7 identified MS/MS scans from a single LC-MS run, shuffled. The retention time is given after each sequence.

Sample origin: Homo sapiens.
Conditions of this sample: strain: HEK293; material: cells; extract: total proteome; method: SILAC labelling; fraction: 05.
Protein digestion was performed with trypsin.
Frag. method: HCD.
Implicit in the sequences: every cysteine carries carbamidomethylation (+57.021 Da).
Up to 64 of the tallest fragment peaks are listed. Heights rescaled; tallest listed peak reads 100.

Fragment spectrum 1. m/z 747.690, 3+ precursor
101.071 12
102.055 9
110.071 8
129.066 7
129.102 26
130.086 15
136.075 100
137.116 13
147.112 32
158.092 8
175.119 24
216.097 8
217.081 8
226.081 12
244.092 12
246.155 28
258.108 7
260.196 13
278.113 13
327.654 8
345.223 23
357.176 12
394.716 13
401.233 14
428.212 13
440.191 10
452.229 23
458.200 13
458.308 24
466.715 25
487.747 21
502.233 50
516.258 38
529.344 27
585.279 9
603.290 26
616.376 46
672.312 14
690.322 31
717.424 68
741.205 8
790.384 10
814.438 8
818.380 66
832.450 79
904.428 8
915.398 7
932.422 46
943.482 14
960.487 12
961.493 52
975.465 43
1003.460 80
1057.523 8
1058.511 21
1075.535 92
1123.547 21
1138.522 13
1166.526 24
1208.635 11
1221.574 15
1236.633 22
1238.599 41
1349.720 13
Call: RIMDSSQNAYNEDTSALVAR
Estimated probability: 99%
Fragment annotation: immonium Y = 136.075, y10 = 1075.535, b9 = 1003.460, y8 = 832.450, y7 = 717.424, b7 = 818.380, y9 = 961.493, b9 2+ = 502.233, b8 = 932.422, y6 = 616.376, a9 = 975.465, y11 = 1238.599, b4 = 516.258, b6 = 690.322, y2 = 246.155, y5 = 529.344, b5 = 603.290, b8 2+ = 466.715, y4 = 458.308, y1 = 175.119, b10 = 1166.526, y3 = 345.223, y10-NH3 = 1058.511, y11-NH3 = 1221.574, b6-H2O = 672.312, b3 = 401.233, y9-H2O = 943.482, a10 = 1138.522, internal YN = 278.113, b8-NH3 2+ = 458.200, internal NE-H2O = 226.081, immonium Q = 101.071, internal NE = 244.092, a7 = 790.384, immonium E = 102.055, b5-H2O = 585.279, internal SQ = 216.097, a8 = 904.428, y1-NH3 = 158.092, y10-H2O = 1057.523, y8-H2O = 814.438, internal DT = 217.081, b8-NH3 = 915.398
RT (min): 38.2

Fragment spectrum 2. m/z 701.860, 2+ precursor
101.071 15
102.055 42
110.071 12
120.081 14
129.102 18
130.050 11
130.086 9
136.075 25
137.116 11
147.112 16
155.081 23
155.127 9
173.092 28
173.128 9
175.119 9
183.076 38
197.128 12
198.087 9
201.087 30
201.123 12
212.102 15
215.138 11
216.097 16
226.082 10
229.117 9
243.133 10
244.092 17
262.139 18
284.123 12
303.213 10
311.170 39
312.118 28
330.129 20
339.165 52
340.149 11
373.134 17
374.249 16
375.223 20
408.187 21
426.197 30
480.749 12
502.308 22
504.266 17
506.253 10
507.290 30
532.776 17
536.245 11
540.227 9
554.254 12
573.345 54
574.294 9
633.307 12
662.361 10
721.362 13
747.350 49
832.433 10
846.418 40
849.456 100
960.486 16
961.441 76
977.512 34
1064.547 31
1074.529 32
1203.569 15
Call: [Gln->pyro-Glu]-QNLSQFEAQARK
Estimated probability: 90%
Fragment annotation: y7 = 849.456, y5 = 573.345, b3 = 339.165, immonium E = 102.055, a3 = 311.170, y8 = 977.512, y9 = 1064.547, b4 = 426.197, y4 = 502.308, b4-H2O = 408.187, y1-H2O = 129.102, y9 2+ = 532.776, y8-NH3 = 960.486, y1 = 147.112, y3 = 374.249, immonium Q = 101.071, immonium F = 120.081, y8-NH3 2+ = 480.749, b5 = 554.254, b5-H2O = 536.245, y7-NH3 = 832.433, b2 = 226.082, y2 = 303.213, y1-NH3 = 130.086, a2 = 198.087
RT (min): 39.8

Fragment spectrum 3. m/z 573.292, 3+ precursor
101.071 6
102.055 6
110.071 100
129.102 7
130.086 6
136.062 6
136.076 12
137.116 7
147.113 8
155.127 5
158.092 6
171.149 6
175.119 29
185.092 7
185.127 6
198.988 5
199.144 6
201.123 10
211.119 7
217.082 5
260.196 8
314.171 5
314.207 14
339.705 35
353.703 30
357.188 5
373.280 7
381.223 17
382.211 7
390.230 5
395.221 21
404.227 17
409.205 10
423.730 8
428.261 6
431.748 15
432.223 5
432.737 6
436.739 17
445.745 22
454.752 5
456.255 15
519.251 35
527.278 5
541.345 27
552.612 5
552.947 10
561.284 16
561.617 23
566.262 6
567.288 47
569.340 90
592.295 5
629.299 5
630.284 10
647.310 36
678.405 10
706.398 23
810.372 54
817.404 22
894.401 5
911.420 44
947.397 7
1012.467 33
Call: AREVLHTTYQSQER
Estimated probability: 99%
Fragment annotation: immonium H = 110.071, b5 = 569.340, y6 = 810.372, precursor-H2O 3+ = 567.288, y7 = 911.420, y5 = 647.310, y4 = 519.251, y8 = 1012.467, b6 2+ = 353.703, y1 = 175.119, a5 = 541.345, b6 = 706.398, b8-H2O 2+ = 445.745, b7-H2O 2+ = 395.221, b7 2+ = 404.227, b4 = 456.255, immonium Y = 136.076, y5-NH3 = 630.284, a6 = 678.405, b2-NH3 = 211.119, y9-H2O 2+ = 566.262, immonium Q = 101.071, immonium E = 102.055, a4 = 428.261, y1-NH3 = 158.092, b8 2+ = 454.752, b3 = 357.188, y3 = 432.223, b9-H2O 2+ = 527.278, y7-NH3 = 894.401, y5-H2O = 629.299
RT (min): 12.7

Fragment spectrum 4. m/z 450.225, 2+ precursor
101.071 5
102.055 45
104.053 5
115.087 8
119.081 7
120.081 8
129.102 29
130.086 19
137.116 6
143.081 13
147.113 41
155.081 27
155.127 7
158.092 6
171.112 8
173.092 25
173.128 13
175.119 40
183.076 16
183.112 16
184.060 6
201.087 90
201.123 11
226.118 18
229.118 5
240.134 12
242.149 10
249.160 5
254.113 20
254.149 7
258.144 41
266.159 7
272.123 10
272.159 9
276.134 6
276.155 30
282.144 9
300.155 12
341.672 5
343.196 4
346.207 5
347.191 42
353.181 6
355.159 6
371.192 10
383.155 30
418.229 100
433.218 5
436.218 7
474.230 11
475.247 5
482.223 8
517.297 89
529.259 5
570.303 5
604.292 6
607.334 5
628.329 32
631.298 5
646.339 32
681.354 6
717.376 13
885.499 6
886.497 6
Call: [Gln->pyro-Glu]-QAAEVAAEK
Estimated probability: 99%
Fragment annotation: y4 = 418.229, internal AE = 201.087, y5 = 517.297, immonium E = 102.055, y3 = 347.191, y2-H2O = 258.144, y1 = 147.113, y6 = 646.339, y6-H2O = 628.329, y2 = 276.155, b4 = 383.155, y1-H2O = 129.102, a2 = 155.081, internal AE-CO = 173.092, b3 = 254.113, y1-NH3 = 130.086, a3 = 226.118, b2 = 183.076, internal AA = 143.081, y7 = 717.376, internal AEV = 300.155, internal EV-CO = 201.123, internal VAA = 242.149, internal AAEV = 371.192, internal AAE = 272.123, internal AEV-H2O = 282.144, internal VA = 171.112, b5 = 482.223, internal AA-CO = 115.087, a4 = 355.159, internal EV = 229.118, immonium Q = 101.071
RT (min): 19.8

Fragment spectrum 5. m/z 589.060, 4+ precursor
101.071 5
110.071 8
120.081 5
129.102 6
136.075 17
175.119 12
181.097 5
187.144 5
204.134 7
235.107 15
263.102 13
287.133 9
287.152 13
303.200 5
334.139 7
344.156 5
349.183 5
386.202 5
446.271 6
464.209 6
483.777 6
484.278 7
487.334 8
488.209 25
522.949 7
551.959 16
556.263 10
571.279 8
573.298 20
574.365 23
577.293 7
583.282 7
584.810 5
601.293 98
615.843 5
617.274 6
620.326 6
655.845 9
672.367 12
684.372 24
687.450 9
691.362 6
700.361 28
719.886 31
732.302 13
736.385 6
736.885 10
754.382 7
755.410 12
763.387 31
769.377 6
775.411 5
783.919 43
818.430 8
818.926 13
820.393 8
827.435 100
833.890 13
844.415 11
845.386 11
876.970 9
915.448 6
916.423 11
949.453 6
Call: ERDSLVSGAAHREEELSALRK
Estimated probability: 99%
Fragment annotation: y15 2+ = 827.435, b5 = 601.293, y14 2+ = 783.919, y12 2+ = 719.886, b6 = 700.361, b4 = 488.209, y11 2+ = 684.372, y5 = 574.365, a5 = 573.298, y15 3+ = 551.959, y15-NH3 2+ = 818.926, b15 2+ = 833.890, y13 2+ = 755.410, a6 = 672.367, b8 = 844.415, b15 3+ = 556.263, internal SGAA = 287.133, y6 = 687.450, y16 2+ = 876.970, y4 = 487.334, immonium H = 110.071, y15-H2O 2+ = 818.430, b5-H2O = 583.282, y14 3+ = 522.949, b14 2+ = 769.377, b9 = 915.448, y1-H2O = 129.102, y14-NH3 2+ = 775.411, y10 2+ = 615.843
RT (min): 33.0

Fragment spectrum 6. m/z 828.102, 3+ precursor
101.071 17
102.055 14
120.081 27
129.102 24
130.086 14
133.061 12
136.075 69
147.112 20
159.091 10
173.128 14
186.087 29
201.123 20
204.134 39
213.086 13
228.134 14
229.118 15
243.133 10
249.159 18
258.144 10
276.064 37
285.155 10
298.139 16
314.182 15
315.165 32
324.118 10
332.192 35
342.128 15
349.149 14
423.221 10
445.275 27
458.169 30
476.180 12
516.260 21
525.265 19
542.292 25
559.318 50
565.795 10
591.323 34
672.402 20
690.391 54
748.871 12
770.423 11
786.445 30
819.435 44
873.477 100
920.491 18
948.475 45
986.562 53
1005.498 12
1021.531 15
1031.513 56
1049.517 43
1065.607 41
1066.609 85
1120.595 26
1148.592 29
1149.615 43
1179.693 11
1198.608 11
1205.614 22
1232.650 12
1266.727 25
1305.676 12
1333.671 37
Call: GRTYIVEETVGQYLSNINLQGK
Estimated probability: 99%
Fragment annotation: y8 = 873.477, immonium Y = 136.075, b9-H2O = 1031.513, b6 = 690.391, y9 = 986.562, y5 = 559.318, b8 = 948.475, b7 = 819.435, y10 = 1149.615, b9 = 1049.517, y2 = 204.134, b12 = 1333.671, y3 = 332.192, b5 = 591.323, y3-NH3 = 315.165, y7 = 786.445, b10 = 1148.592, internal GQ = 186.087, y4 = 445.275, a10 = 1120.595, y5-NH3 = 542.292, y1-H2O = 129.102, b11 = 1205.614, b9-H2O 2+ = 516.260, y6 = 672.402, y1 = 147.112, internal TV = 201.123, b9 2+ = 525.265, immonium Q = 101.071, y3-H2O = 314.182, a9 = 1021.531, internal VE = 229.118, internal TV-CO = 173.128, internal GQY = 349.149, immonium E = 102.055, internal NI = 228.134, y1-NH3 = 130.086, a12 = 1305.676, b13 2+ = 748.871, internal TVG = 258.144, internal VGQ = 285.155, b10-H2O 2+ = 565.795
RT (min): 62.6

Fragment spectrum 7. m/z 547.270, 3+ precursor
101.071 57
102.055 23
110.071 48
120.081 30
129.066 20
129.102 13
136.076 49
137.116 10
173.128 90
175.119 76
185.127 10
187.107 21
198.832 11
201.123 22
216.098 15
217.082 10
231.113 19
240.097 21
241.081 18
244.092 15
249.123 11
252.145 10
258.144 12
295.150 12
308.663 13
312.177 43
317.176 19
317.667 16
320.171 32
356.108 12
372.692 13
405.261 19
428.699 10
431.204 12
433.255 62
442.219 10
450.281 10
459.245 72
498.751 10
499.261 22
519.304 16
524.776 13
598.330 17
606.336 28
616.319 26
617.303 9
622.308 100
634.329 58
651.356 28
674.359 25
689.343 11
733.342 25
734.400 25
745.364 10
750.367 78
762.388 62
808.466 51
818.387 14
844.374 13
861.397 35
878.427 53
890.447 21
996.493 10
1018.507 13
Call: RYLNSQQQYFHR
Estimated probability: 90%
Fragment annotation: y4 = 622.308, y5 = 750.367, y1 = 175.119, y3 = 459.245, b6 = 762.388, b3 = 433.255, b5 = 634.329, immonium Q = 101.071, y6 = 878.427, immonium Y = 136.076, immonium H = 110.071, y2 = 312.177, y6-NH3 = 861.397, b2 = 320.171, immonium F = 120.081, a5 = 606.336, b5-H2O = 616.319, b7 = 890.447, a3 = 405.261, b5 2+ = 317.667, internal SQ = 216.098, b8 = 1018.507, b6-H2O 2+ = 372.692, b5-H2O 2+ = 308.663, y6-NH3 2+ = 431.204, y2-NH3 = 295.150, b6-NH3 = 745.364, y3-NH3 = 442.219, b5-NH3 = 617.303
RT (min): 21.7